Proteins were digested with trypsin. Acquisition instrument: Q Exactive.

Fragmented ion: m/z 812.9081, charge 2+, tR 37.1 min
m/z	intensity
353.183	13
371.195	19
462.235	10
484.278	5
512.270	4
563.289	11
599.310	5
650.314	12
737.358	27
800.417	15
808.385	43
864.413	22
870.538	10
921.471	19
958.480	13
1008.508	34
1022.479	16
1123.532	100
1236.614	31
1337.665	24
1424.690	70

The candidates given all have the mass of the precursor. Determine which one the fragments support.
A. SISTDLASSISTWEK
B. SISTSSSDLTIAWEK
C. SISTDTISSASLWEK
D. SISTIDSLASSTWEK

The answer is D. The b and y ions that match come to 7 for A, 4 for B, 4 for C and 11 for D.

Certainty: 99%
Peak identities:
371.195 b4-H2O
462.235 y3
484.278 b5-H2O
563.289 y4
599.310 b6-H2O
650.314 y5
737.358 y6
808.385 y7
921.471 y8
1008.508 y9
1123.532 y10
1236.614 y11
1337.665 y12
1424.690 y13